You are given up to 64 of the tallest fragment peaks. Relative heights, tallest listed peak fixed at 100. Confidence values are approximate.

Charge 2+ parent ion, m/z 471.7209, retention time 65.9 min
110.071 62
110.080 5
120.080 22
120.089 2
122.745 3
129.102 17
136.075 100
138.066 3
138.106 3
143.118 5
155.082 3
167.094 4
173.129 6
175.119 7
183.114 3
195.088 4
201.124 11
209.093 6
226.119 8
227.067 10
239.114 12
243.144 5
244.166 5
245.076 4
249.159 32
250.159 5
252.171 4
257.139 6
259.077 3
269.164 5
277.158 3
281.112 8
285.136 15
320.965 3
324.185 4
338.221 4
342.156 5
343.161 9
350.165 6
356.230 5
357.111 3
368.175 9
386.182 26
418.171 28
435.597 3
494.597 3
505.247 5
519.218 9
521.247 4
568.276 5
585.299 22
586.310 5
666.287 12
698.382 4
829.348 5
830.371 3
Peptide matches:
  LYFTHFD: 90%
Mods: none
Formula: C47H59N9O12
Precursor mass error: -1.1 ppm
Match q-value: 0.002
Protein match: Mannan-binding lectin serine protease 2 (MASP2, O00187)
Residues: 59-65
Precursor neutral mass: 941.427 Da
Specificity: one end was not made by the enzyme
Order taken from the database: F6-D7
Annotation:
136.075	immonium Y
110.071	immonium H
249.159	a(2)
418.171	y(3)
386.182	FTH internal
120.080	immonium F
285.136	HF internal
666.287	y(5)
239.114	TH internal
519.218	y(4)
281.112	y(2)
257.139	HF-CO internal
829.348	y(6)

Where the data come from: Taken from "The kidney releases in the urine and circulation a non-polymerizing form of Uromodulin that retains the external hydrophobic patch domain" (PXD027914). Organism(s): Homo sapiens. Experimental condition: material: urine; method: Orbitrap Exploris 480, FAIMS 3 compensation voltages, 180 min gradient. enzyme=trypsin. How were the ions fragmented? By HCD.